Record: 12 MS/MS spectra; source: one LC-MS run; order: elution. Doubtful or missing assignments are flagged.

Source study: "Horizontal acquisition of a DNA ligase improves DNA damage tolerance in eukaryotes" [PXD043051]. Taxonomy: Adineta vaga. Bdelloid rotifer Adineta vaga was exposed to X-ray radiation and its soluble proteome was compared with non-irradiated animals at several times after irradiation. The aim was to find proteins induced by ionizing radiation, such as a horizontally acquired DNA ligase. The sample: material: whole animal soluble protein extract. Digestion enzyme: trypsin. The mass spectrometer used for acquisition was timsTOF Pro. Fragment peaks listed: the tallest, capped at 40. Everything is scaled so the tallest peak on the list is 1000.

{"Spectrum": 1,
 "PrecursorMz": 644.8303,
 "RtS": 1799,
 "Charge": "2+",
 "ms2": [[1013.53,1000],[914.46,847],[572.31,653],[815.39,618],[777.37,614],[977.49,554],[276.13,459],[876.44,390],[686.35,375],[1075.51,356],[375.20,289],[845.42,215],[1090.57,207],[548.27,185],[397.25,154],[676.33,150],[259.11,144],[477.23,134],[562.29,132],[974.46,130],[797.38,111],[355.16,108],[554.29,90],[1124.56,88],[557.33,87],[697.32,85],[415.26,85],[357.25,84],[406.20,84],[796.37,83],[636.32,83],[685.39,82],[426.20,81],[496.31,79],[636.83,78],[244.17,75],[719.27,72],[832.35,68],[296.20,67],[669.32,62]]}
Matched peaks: nothing assigned
ID: unidentified

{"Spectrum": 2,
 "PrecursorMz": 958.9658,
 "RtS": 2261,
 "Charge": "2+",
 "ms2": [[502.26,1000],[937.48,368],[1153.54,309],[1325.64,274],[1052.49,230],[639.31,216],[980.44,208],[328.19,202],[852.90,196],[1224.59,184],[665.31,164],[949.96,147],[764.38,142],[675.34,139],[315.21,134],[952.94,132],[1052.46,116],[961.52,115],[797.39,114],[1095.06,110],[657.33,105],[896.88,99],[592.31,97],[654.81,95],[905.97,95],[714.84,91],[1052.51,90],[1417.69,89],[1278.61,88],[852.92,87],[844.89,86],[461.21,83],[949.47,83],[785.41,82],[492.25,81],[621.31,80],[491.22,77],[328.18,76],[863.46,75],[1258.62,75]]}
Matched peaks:
* 502.26 = y4
* 639.31 = y5 +H
* 937.48 = y8 +GQI
* 1052.49 = y9 +N[Deamidated]
* 1153.54 = y10 +T
* 1224.59 = y11 +A
* 1325.64 = y12 +T
* 852.90 = y15^2 +EYS
* 764.38 = b7
* 980.44 = b9 +TN[Deamidated]
* 1278.61 = b12 +GQI
* 621.31 = y5-18
* 654.81 = y12-17^2
* 675.34 = b6-18
* 949.96 = precursor-18^2
ID: LVEYSTATN[Deamidated]GQIHPEEK
Probability correct: 0.99
Lower-ranked matches: none

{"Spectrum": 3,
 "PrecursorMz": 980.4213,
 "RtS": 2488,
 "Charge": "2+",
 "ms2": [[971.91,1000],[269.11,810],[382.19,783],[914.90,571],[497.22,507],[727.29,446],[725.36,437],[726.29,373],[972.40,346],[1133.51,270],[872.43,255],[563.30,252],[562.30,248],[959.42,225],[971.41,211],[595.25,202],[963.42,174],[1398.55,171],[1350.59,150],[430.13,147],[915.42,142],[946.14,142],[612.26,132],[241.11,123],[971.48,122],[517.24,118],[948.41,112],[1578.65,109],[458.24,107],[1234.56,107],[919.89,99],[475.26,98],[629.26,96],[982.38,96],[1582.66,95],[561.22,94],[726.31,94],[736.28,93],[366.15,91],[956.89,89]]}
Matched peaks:
* 475.26 = y4
* 562.30 = y5 +S
* 725.36 = y6 +Y
* 872.43 = y7 +F
* 1133.51 = y9 +C[Carbamidomethyl]T
* 1234.56 = y10 +T
* 1578.65 = y13 +DGD[Carbamidomethyl]
* 914.90 = y15^2 +HI
* 269.11 = b2 +MH
* 382.19 = b3 +I
* 497.22 = b4 +D
* 726.29 = b6 +GD[Carbamidomethyl]
* 1398.55 = b11
* 458.24 = y4-17
* 241.11 = a2
* 971.41 = precursor-18^2
* 971.91 = precursor-17^2
ID: MHIDGD[Carbamidomethyl]TC[Carbamidomethyl]TFYSNVSR
Probability correct: 0.70
Lower-ranked matches: MHID[Carbamidomethyl]GDTC[Carbamidomethyl]TFYSNVSR (0.05)
The doubt is over which residue is modified.

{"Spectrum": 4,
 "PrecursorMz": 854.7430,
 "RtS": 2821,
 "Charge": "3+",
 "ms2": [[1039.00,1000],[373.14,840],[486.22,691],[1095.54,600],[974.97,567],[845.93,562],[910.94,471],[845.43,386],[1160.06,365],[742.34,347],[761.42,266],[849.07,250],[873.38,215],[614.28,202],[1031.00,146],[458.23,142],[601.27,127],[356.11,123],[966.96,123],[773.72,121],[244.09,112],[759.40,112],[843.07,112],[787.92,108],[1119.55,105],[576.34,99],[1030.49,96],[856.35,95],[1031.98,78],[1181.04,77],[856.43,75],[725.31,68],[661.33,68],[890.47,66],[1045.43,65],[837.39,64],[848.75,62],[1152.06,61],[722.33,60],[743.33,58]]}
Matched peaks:
* 576.34 = y6
* 761.42 = y8 +GQ
* 1119.55 = y11 +TEQ
* 759.40 = y14^2 +RLE
* 787.92 = y15^2 +G
* 845.43 = y16^2 +N[Deamidated]
* 910.94 = y17^2 +M
* 974.97 = y18^2 +Q
* 1039.00 = y19^2 +Q
* 1095.54 = y20^2 +I
* 1160.06 = y21^2 +E
* 773.72 = y21^3
* 244.09 = b2 +DQ
* 373.14 = b3 +E
* 486.22 = b4 +I
* 614.28 = b5 +Q
* 742.34 = b6 +Q
* 873.38 = b7 +M
* 1045.43 = b9 +N[Deamidated]G
* 601.27 = b10^2 +R
* 722.33 = b12^2 +LE
* 837.39 = b14^2 +TE
* 1030.49 = y19-17^2
* 356.11 = b3-17
* 725.31 = b6-17
* 856.35 = b7-17
* 848.75 = precursor-18^3
* 849.07 = precursor-17^3
* 845.93 = y16^2 isotope
* 1031.00 = y19-17^2 isotope
ID: DQEIQQMN[Deamidated]GRLETEQGQATSLGK
Probability correct: 0.98
Lower-ranked matches: none

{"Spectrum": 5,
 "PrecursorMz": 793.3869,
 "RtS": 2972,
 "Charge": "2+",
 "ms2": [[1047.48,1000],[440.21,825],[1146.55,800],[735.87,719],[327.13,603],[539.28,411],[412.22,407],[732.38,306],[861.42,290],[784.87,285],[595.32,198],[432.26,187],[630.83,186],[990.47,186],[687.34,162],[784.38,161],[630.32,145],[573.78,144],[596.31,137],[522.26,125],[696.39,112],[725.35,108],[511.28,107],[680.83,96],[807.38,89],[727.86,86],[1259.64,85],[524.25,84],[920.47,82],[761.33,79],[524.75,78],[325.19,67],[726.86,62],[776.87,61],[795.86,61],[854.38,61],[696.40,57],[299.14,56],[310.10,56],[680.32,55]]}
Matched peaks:
* 432.26 = y4
* 595.32 = y5 +Y
* 732.38 = y6 +H
* 861.42 = y7 +E
* 990.47 = y8 +E
* 1047.48 = y9 +G
* 524.25 = y9^2
* 1146.55 = y10 +V
* 573.78 = y10^2
* 1259.64 = y11 +I
* 630.32 = y11^2
* 687.34 = y12^2 +N
* 735.87 = y13^2 +P
* 327.13 = b3 +DPN
* 440.21 = b4 +I
* 539.28 = b5 +V
* 596.31 = b6 +G
* 725.35 = b7 +E
* 854.38 = b8 +E
* 726.86 = y13-18^2
* 310.10 = b3-17
* 522.26 = b5-17
* 299.14 = a3
* 412.22 = a4
* 784.38 = precursor-18^2
* 784.87 = precursor-17^2
* 325.19 = internal-PNI
* 630.83 = y11^2 isotope
ID: DPNIVGEEHYSVAR
Probability correct: 0.99
Lower-ranked matches: none

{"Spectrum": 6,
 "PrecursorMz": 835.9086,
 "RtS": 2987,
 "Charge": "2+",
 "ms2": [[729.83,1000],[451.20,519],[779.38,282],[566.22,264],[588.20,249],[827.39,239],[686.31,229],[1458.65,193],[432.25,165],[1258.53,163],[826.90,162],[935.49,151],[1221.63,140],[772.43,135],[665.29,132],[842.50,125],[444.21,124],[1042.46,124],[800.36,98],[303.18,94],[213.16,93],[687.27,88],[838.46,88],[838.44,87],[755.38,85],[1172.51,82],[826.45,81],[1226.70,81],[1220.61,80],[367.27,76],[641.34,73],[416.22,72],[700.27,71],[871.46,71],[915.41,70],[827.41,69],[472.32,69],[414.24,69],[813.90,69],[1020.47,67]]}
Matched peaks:
* 451.20 = y4
* 588.20 = y5 +D[Cation:Na]
* 687.27 = y6 +V
* 800.36 = y7 +L
* 1042.46 = y9 +QN
* 1258.53 = y11 +SE
* 686.31 = y12^2 +L
* 1458.65 = y13 +S
* 729.83 = y13^2
* 779.38 = y14^2 +V
* 213.16 = b2 +LV
* 871.46 = b8
* 1220.61 = b11 +LVD[Cation:Na]
* 826.90 = precursor-18^2
* 827.39 = precursor-17^2
ID: LVSLSEQNLVDC[Carbamidomethyl]SGK with a sodium ion in place of a proton (+21.982 Da) (unlocalised)
Probability correct: 0.90
Lower-ranked matches: none

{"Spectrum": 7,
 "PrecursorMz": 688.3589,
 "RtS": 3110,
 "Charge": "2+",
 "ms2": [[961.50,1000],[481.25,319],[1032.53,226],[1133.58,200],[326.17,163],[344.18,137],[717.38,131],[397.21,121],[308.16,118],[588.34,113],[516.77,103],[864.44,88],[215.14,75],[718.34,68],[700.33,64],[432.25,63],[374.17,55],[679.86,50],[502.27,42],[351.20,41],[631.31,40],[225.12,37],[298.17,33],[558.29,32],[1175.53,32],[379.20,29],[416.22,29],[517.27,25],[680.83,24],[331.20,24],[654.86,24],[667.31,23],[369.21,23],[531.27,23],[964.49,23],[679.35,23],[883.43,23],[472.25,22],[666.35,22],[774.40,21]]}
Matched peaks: nothing assigned
ID: unidentified

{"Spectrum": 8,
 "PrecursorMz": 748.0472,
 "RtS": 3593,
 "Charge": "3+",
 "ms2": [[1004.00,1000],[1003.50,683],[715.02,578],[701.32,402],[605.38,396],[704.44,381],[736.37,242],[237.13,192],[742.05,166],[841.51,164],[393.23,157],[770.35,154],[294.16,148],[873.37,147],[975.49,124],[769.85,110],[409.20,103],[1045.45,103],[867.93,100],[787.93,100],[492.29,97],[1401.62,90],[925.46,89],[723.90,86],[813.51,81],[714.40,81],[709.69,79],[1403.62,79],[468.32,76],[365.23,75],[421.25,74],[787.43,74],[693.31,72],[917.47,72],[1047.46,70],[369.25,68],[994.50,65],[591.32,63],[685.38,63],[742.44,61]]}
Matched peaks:
* 409.20 = y3 +MMK
* 873.37 = y7
* 1045.45 = y9 +TA
* 1401.62 = y13
* 701.32 = y13^2
* 769.85 = y14^2 +H
* 925.46 = y17^2 +VLV
* 1003.50 = y19^2 +GV
* 715.02 = y20^3 +H
* 237.13 = b2 +VH
* 294.16 = b3 +G
* 393.23 = b4 +V
* 492.29 = b5 +V
* 605.38 = b6 +L
* 704.44 = b7 +V
* 841.51 = b8 +H
* 421.25 = b8^2
* 685.38 = b14^2
* 787.43 = b16^2 +GF
* 917.47 = b18^2 +ME
* 994.50 = y19-18^2
* 365.23 = a4
* 813.51 = a8
* 742.05 = precursor-18^3
* 770.35 = y14^2 isotope
* 787.93 = b16^2 isotope
* 1004.00 = y19^2 isotope
ID: VHGVVLVHPTGTTAGFMEMMK
Probability correct: 0.75
Lower-ranked matches: none

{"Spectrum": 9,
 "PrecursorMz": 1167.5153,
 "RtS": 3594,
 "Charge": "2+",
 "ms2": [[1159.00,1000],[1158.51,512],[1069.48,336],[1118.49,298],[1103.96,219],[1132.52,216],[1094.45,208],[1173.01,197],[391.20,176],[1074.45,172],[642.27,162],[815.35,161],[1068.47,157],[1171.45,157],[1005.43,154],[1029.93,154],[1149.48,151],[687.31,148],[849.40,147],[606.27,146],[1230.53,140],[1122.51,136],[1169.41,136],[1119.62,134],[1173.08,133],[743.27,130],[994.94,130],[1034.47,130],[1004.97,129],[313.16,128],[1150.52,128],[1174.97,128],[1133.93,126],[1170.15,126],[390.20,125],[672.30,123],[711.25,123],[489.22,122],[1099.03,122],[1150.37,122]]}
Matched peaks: nothing assigned
ID: no reliable match

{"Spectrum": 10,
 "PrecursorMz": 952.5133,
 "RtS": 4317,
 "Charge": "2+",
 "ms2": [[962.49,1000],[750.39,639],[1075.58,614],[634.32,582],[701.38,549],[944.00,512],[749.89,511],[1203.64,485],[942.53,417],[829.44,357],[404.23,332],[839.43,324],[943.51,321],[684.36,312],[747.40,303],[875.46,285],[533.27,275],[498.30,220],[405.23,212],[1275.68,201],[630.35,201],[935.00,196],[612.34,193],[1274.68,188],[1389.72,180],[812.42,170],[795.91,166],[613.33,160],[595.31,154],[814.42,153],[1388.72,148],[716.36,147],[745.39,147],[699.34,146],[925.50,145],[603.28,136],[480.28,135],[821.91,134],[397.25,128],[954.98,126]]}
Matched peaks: nothing assigned
ID: none found

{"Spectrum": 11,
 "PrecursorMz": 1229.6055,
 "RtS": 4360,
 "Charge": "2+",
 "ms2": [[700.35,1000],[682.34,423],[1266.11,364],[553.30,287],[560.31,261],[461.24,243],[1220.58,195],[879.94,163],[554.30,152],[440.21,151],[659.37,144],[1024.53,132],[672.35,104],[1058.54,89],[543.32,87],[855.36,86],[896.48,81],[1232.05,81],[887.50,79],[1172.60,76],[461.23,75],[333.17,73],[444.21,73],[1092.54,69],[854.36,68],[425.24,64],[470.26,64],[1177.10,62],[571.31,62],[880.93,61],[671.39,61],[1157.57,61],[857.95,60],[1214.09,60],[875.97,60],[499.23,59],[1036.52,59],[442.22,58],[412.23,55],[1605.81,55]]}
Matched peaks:
* 333.17 = y3 +GEK
* 461.24 = y4 +Q
* 560.31 = y5 +V
* 659.37 = y6 +V
* 1058.54 = y10
* 879.94 = y16^2
* 1036.52 = y19^2 +ALE
* 571.31 = b6
* 700.35 = b7 +E
* 896.48 = b9 +PV
* 1024.53 = b10 +Q
* 444.21 = y4-17
* 440.21 = b5-18
* 553.30 = b6-18
* 682.34 = b7-18
* 543.32 = a6
* 672.35 = a7
ID: TVADALEPVQFNDGDNIVVQGEK
Probability correct: 0.90
Lower-ranked matches: none

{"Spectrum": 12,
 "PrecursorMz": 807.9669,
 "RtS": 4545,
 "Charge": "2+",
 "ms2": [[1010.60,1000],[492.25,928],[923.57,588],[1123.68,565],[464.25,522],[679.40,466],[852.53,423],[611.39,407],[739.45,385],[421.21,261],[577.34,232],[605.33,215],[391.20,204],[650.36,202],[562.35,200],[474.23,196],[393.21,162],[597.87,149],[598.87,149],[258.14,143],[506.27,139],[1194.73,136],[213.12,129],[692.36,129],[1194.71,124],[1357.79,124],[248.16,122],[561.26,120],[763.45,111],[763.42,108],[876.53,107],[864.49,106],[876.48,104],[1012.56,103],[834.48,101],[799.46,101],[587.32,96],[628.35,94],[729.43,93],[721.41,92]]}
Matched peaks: nothing assigned
ID: unassigned